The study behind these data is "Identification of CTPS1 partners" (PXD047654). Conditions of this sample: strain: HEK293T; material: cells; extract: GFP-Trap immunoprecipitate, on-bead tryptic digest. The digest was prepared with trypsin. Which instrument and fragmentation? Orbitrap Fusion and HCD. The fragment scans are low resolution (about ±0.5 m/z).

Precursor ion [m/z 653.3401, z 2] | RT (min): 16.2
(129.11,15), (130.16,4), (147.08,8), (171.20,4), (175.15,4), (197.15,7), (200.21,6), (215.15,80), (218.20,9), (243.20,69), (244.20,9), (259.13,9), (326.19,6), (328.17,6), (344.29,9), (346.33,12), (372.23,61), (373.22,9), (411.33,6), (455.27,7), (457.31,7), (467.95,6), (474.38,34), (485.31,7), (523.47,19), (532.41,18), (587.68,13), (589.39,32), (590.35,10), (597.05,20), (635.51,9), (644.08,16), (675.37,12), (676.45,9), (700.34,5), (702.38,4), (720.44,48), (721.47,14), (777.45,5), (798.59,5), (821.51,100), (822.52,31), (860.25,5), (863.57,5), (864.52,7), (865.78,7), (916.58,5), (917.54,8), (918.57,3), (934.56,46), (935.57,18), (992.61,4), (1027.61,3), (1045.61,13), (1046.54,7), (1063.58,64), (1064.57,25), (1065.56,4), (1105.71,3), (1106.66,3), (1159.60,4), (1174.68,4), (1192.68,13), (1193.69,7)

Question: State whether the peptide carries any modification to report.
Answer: No, there is none to report.

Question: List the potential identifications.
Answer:
1. LEELTMDGAKAK: 99%

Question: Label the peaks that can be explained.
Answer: 129.11 -> y1-18 | 147.08 -> y1 | 200.21 -> y2-18 | 215.15 -> a2 | 218.20 -> y2 | 243.20 -> b2 | 344.29 -> a3 | 346.33 -> y3 | 372.23 -> b3 | 373.22 -> b3 iso1 | 411.33 -> y8^2 | 467.95 -> y9^2 | 474.38 -> y5 | 485.31 -> b4 | 523.47 -> y10-18^2 | 532.41 -> y10^2 | 589.39 -> y6 | 590.35 -> y6 iso1 | 597.05 -> y11^2 | 700.34 -> b6-17 | 702.38 -> y7-18 | 720.44 -> y7 | 721.47 -> y7 iso1 | 821.51 -> y8 | 822.52 -> y8 iso1 | 916.58 -> y9-18 | 917.54 -> y9-17 | 918.57 -> y9-17 iso1 | 934.56 -> y9 | 935.57 -> y9 iso1 | 1045.61 -> y10-18 | 1063.58 -> y10 | 1064.57 -> y10 iso1 | 1159.60 -> b11 | 1174.68 -> y11-18 | 1192.68 -> y11 | 1193.69 -> y11 iso1

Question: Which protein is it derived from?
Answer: Nucleolar protein 56 (NOP56, O00567), residues 231 to 242.